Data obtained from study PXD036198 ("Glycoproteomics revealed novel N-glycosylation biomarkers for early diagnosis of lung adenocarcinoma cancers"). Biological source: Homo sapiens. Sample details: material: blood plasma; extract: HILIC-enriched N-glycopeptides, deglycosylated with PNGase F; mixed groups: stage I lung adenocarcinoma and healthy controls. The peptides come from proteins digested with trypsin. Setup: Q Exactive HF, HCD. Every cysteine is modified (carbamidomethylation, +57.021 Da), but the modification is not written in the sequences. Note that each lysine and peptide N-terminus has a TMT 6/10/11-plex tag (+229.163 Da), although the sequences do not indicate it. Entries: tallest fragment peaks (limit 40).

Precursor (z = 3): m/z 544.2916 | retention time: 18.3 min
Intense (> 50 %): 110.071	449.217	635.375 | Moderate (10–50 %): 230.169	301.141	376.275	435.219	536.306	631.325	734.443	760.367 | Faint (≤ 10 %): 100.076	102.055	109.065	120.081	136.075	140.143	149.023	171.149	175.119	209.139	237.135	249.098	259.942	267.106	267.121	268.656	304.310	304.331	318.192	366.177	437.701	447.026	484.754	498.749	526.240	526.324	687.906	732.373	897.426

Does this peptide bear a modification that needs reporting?
No reportable modification.

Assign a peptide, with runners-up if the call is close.
QGTDEHVVCK, 99%

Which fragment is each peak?
imm. E 102.06 | imm. H 110.07 | int(HV-CO) 209.14 | intact tag 230.17 | int(HV) 237.14 | int(EH-H2O) 249.10 | int(EH) 267.11 | y2++ 268.66 | y3++ 318.19 | int(EHV) 366.18 | y1+ 376.28 | b6++ 449.22 | b7++ 498.75 | y2+ 536.31 | b4+ 631.33 | y3+ 635.38 | a5+ 732.37 | y4+ 734.44 | b5+ 760.37 | b6+ 897.43

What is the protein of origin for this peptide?
Immunoglobulin heavy constant mu (IGHM, P01871), residues 80 to 89.